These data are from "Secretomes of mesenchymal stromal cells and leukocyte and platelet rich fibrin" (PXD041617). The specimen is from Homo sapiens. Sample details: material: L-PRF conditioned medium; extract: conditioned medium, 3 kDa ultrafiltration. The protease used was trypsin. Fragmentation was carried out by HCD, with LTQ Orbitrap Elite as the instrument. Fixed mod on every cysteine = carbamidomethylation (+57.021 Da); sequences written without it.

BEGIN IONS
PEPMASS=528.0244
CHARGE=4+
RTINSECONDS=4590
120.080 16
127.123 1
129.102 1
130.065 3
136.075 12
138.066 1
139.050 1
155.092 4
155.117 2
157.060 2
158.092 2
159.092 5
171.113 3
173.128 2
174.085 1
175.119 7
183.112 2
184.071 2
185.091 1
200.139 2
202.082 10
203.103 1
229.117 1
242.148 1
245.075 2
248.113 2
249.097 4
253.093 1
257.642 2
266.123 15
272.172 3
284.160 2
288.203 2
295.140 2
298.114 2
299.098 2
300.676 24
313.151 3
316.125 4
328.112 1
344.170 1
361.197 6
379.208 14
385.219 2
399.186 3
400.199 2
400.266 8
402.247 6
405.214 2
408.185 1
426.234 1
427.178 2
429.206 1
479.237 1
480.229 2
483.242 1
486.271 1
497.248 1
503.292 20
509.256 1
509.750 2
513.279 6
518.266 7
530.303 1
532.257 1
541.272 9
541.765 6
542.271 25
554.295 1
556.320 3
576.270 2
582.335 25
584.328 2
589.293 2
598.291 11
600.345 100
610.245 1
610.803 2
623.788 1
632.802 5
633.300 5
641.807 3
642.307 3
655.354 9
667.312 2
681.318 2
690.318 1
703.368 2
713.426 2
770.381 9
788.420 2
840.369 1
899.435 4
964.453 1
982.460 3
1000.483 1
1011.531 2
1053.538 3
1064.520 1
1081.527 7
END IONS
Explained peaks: {"y1": 175.119, "y2": 288.203, "y3": 402.247, "y4": 503.292, "y5": 600.345, "y5^2": 300.676, "y6": 713.426, "b2": 266.123, "b3": 379.208, "b4": 542.271, "b5": 655.354, "b6": 770.381, "b7": 899.435, "b8": 982.460, "b9": 1081.527, "b9^2": 541.272, "b10^2": 598.291, "b11^2": 641.807, "y1-NH3": 158.092, "y3-NH3": 385.219, "y4-NH3": 486.271, "y5-H2O": 582.335, "y9-NH3": 1011.531, "b2-H2O": 248.113, "b2-NH3": 249.097, "b3-H2O": 361.197, "b8-H2O": 964.453, "b9-H2O^2": 532.257, "b11-H2O^2": 632.802, "b11-NH3^2": 633.300, "b12-NH3^2": 690.318, "a9": 1053.538, "internal T[-18.0106]V-CO": 155.117, "internal NS-CO": 174.085, "internal T[-18.0106]V": 183.112, "internal NS-H2O": 184.071, "internal NS": 202.082, "internal ID": 229.117, "internal QL": 242.148, "internal DE": 245.075, "internal PTN-H2O": 295.140, "internal NSN-H2O": 298.114, "internal PTN": 313.151, "internal NSN": 316.125, "internal DET[-18.0106]": 328.112, "internal QLY": 405.214, "internal NIPT": 426.234, "internal DET[-18.0106]V": 427.178, "internal NSNI": 429.206, "immonium Y": 136.075, "b11^2+i": 642.307}
Top candidate: HQLYIDET[-18.0106]VNSNIPTNLR [likely] / HQLYIDE[-18.0106]TVNSNIPTNLR [long shot]
Same sequence; the site is what is uncertain.